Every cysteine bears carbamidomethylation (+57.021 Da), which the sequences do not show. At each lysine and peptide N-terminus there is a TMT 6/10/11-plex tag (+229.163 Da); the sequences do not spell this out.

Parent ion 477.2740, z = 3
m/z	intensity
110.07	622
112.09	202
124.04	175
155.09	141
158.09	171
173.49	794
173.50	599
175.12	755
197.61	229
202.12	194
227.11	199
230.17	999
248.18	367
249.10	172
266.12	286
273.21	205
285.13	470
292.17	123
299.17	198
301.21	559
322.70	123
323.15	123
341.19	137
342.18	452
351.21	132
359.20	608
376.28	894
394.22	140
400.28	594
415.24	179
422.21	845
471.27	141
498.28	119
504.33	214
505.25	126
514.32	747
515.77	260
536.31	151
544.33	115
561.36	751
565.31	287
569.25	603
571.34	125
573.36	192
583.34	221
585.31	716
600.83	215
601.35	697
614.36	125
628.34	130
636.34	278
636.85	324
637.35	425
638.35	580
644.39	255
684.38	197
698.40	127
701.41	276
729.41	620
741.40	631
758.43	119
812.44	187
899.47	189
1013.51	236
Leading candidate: AVNSAGVSRPSR (0.99)
PTMs: only the fixed ones
Chemical formula: C56[13C]4H105N20[15N]O19
Theoretical neutral mass: 1428.8000 Da
Share of listed intensity explained: 50%
Backbone bonds with an ion: 8 of 11
Fragment matches:
110.07	622	unassigned
112.09	202	immonium R-17
124.04	175	unassigned
155.09	141	unassigned
158.09	171	y1-17
173.49	794	unassigned
173.50	599	unassigned
175.12	755	y1
197.61	229	unassigned
202.12	194	unassigned
227.11	199	unassigned
230.17	999	whole tag
248.18	367	unassigned
249.10	172	unassigned
266.12	286	unassigned
273.21	205	a1
285.13	470	unassigned
292.17	123	unassigned
299.17	198	unassigned
301.21	559	b1
322.70	123	unassigned
323.15	123	unassigned
341.19	137	y3-18
342.18	452	y3-17
351.21	132	y6^2
359.20	608	y3
376.28	894	unassigned
394.22	140	unassigned
400.28	594	b2
415.24	179	y8^2
422.21	845	unassigned
471.27	141	precursor-18^3
498.28	119	y4-17
504.33	214	unassigned
505.25	126	unassigned
514.32	747	b3
515.77	260	y10^2
536.31	151	b9^2
544.33	115	unassigned
561.36	751	unassigned
565.31	287	y11^2
569.25	603	unassigned
571.34	125	unassigned
573.36	192	a4
583.34	221	b4-18
585.31	716	y5-17
600.83	215	unassigned
601.35	697	b4
614.36	125	unassigned
628.34	130	b11^2
636.34	278	unassigned
636.85	324	unassigned
637.35	425	unassigned
638.35	580	unassigned
644.39	255	unassigned
684.38	197	y6-17
698.40	127	unassigned
701.41	276	a6
729.41	620	b6
741.40	631	y7-17
758.43	119	y7
812.44	187	y8-17
899.47	189	y9-17
1013.51	236	y10-17

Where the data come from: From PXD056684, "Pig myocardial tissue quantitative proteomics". Organism of origin: Sus scrofa domesticus. Experimental condition: strain: Large White; material: myocardial tissue. Proteins were proteolysed with trypsin. Mass spectrometer: Orbitrap Fusion. Fragmentation method: HCD.